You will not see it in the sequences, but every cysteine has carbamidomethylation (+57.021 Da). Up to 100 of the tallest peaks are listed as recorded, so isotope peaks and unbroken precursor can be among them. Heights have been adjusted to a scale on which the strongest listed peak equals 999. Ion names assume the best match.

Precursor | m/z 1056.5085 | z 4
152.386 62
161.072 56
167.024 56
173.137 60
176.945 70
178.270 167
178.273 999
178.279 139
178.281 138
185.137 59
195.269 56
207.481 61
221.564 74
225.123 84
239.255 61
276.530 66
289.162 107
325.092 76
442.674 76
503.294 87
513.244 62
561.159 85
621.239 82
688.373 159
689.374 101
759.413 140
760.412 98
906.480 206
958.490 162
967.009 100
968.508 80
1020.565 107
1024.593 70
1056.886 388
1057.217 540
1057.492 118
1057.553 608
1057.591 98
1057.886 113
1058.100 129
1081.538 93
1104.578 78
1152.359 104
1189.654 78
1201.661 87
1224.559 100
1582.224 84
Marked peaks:
y2 289.16
y4 503.29
y6 688.37
y7 759.41
y8 906.48
y6 iso1 689.37
y7 iso1 760.41
Best candidate: VAVPILDENDNTNGNGPNDIDNPPELTGNGFLFANATLNR (confidence 60%) or other (confidence 40%)

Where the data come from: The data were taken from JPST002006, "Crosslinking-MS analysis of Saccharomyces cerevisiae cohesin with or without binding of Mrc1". Sample species: Saccharomyces cerevisiae. Experimental condition: material: purified proteins (cohesin, Tof1-Csm3, Chl1); treatment: with Mrc1; extract: size exclusion chromatography crosslink enrichment; fraction: SEC fraction 7. The digest was prepared with trypsin. Instrument used: Orbitrap Fusion Lumos.